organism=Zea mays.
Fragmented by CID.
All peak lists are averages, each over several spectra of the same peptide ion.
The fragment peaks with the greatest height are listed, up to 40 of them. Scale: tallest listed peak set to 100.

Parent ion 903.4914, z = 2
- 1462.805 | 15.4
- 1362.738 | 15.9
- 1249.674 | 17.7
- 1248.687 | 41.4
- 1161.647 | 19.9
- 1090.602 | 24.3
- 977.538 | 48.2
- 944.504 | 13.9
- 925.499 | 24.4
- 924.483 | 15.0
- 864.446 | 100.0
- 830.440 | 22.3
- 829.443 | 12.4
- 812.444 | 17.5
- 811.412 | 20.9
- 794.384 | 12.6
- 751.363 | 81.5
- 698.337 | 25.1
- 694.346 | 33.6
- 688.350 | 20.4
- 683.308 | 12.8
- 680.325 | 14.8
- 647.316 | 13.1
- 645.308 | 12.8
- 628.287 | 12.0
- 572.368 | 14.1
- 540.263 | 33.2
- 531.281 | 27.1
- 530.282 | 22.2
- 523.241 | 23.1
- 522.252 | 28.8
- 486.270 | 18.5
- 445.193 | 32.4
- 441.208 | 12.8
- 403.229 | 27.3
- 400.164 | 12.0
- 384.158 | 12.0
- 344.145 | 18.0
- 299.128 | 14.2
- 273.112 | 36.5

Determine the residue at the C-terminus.
Lysine, written K.

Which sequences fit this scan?
1) SQGATLSALLIGYQAQGK (prob. 99%)

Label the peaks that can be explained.
b3 (273.112), b4 (344.145), y4 (403.229), b5 (445.193), y5 (531.281), b6-H2O (540.263), b7-NH3 (628.287), b7 (645.308), y6 (694.346), b8-H2O (698.337), y7 (751.363), b9-H2O (811.412), b9 (829.443), y8 (864.446), b10-H2O (924.483), b10-NH3 (925.499), y9 (977.538), y10 (1090.602), y11 (1161.647), y12 (1248.687), y12+i (1249.674), y14 (1462.805)

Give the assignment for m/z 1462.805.
You are looking at y14 at m/z 1462.805, which corresponds to the last 14 residues (TLSALLIGYQAQGK), charge 1+.